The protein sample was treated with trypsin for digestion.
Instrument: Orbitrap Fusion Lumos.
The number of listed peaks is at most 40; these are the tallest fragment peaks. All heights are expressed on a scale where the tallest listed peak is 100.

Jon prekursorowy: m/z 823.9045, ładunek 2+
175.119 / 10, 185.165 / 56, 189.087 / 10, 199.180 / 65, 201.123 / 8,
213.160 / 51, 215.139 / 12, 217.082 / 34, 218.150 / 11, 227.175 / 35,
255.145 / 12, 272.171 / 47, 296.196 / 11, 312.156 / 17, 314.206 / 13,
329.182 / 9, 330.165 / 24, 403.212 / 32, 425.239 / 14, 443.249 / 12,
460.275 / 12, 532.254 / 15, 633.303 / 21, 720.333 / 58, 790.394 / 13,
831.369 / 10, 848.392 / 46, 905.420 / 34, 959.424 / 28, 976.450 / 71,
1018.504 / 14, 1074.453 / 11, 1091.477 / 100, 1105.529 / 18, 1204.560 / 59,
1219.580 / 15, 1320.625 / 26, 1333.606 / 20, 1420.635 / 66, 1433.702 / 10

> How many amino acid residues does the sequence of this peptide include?
Length: 14 residues.

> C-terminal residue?
That is arginine (R).

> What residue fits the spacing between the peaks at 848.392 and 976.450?
Here the gap is 128.058, a match for glutamine (Q) with its residue mass of 128.059.

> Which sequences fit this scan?
LLSELDQQSTEMPR
Confidence in the match: near certain, 99%

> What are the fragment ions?
| m/z | ion |
|---|---|
| 175.119 | y1 |
| 272.171 | y2 |
| 403.212 | y3 |
| 532.254 | y4 |
| 633.303 | y5 |
| 720.333 | y6 |
| 848.392 | y7 |
| 976.450 | y8 |
| 1091.477 | y9 |
| 1204.560 | y10 |
| 1333.606 | y11 |
| 1420.635 | y12 |
| 227.175 | b2 |
| 314.206 | b3 |
| 443.249 | b4 |
| 255.145 | y2-17 |
| 831.369 | y7-17 |
| 959.424 | y8-17 |
| 1074.453 | y9-17 |
| 296.196 | b3-18 |
| 425.239 | b4-18 |
| 199.180 | a2 |
| 189.087 | ST internal |
| 201.123 | LS internal |
| 217.082 | SE internal |
| 312.156 | LSE-18 internal |
| 330.165 | LSE internal |

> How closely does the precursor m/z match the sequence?
Since the calculated m/z is 823.9063, the error works out to -2.2 ppm.